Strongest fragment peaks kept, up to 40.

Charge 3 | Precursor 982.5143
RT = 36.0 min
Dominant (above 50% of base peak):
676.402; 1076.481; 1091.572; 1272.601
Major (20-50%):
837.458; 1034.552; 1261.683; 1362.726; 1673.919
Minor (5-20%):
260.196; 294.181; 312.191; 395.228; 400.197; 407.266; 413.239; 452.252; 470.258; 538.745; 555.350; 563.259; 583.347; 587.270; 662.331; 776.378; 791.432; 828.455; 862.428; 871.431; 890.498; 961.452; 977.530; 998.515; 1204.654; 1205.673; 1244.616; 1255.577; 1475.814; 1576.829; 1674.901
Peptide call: YVHYVNNADPVPTLTGLGGSVDPTAFLK (0.90)
Modified residues: none; Chemical formula: C135H205N33O41; Monoisotopic mass: 2944.4971 Da; Cleavages seen: 20 of 27; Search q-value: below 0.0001; From protein: DUF676 domain-containing protein (MXAN_6207, Q1CZ35); Position in protein: 261-288; Taxon: Myxococcus xanthus; Observed mass: 2944.521 Da; Residues the ladder does not order: Y1-H3, N7-A8, P12-T13, P23-A25, L27-K28
Labelled peaks:
mz,ion
260.196,y2
407.266,y3
676.402,y6
791.432,y7
890.498,y8
977.530,y9
1034.552,y10
1091.572,y11
1204.654,y12
1261.683,y13
1362.726,y14
1475.814,y15
1673.919,y17
837.458,y17++
400.197,b3
563.259,b4
662.331,b5
776.378,b6
961.452,b8
1076.481,b9
538.745,b9++
587.270,b10++
1272.601,b11
871.431,b16++
828.455,y17-H2O++
1255.577,b11-NH3
862.428,b16-H2O++
294.181,int. PVP
312.191,int. PTL
395.228,int. PVPT
413.239,int. PTLT
470.258,int. PTLTG
583.347,int. PTLTGL

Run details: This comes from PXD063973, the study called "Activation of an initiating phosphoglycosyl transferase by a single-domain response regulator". The sample was taken from Myxococcus xanthus DK 1622. The study asks how the phosphorylated single-domain response regulator EpsW activates exopolysaccharide biosynthesis in Myxococcus xanthus. It compares whole-cell proteomes of an epsW deletion mutant and wild type, and uses MiniTurbo proximity labelling (mTurbo-EpsW versus an sfGFP-mTurbo control) in wild type, difE and difD difG mutant backgrounds to find EpsW interaction partners. Sample details: strain: DK1622 background; material: cells. Cleavage enzyme: trypsin. The spectra come from Orbitrap Exploris 480, and fragmentation was by HCD.